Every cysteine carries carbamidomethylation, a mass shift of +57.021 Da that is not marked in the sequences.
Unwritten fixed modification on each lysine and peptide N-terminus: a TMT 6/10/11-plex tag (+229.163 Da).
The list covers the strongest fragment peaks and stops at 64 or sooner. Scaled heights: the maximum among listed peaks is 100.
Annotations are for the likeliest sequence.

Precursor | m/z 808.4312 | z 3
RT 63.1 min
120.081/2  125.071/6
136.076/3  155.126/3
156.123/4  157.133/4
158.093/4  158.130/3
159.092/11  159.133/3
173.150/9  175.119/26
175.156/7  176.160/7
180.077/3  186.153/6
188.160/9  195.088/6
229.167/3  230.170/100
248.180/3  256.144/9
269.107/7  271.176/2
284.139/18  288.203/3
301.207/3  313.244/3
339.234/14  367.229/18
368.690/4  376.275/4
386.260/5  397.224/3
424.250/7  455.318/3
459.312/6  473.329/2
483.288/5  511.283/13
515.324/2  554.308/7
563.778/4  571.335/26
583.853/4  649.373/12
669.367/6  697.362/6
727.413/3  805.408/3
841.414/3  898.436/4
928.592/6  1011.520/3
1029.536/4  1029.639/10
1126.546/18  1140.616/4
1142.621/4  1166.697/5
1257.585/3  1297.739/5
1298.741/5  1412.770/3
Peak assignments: 175.119 -> y1 +R; 288.203 -> y2 +I; 571.335 -> y4 +PW; 928.592 -> y5 +K; 1029.639 -> y6 +T; 515.324 -> y6^2; 1166.697 -> y7 +H; 583.853 -> y7^2; 1297.739 -> y8 +M; 649.373 -> y8^2; 1412.770 -> y9 +D; 367.229 -> b1 +H; 424.250 -> b2 +G; 511.283 -> b3 +S; 256.144 -> b3^2; 697.362 -> b4 +W; 841.414 -> b6 +GS; 898.436 -> b7 +G; 1011.520 -> b8 +L; 1126.546 -> b9 +D; 563.778 -> b9^2; 1257.585 -> b10 +M; 158.093 -> y1-NH3; 271.176 -> y2-NH3; 554.308 -> y4-NH3; 368.690 -> b5-H2O^2; 339.234 -> a1; 483.288 -> a3; 669.367 -> a4; 269.107 -> internal-MH; 284.139 -> internal-PW; 397.224 -> internal-PWI; 455.318 -> internal-KP; 459.312 -> internal-TK; 727.413 -> internal-MHTK; 159.092 -> W immonium; 230.170 -> cleaved tag; 1298.741 -> y8 M+1
Possible identities:
1) HGSWGSGLDMHTKPWIR (99%)
PTMs: only the fixed ones; Theoretical neutral mass: 2422.2734 Da; Bonds covered: 14 of 16; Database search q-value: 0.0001; Source protein: Betaine--homocysteine S-methyltransferase 1 (Bhmt, O35490); Residues: 328-344; Taxon: Mus musculus; Neutral mass: 2422.272 Da; Order taken from the database: G5-S6, P14-W15

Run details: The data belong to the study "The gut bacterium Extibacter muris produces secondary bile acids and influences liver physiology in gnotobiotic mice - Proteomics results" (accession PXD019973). The sample is from Mus musculus. Mice were colonized from birth with the minimal microbiota Oligo-MM with or without Extibacter muris and fed a low-fat or high-fat diet for eight weeks. Liver proteomes were measured by TMT-labelled untargeted proteomics to assess the effect of E. muris colonization. Experimental condition: material: liver. Protein digestion was performed with trypsin. Which instrument? Q Exactive HF.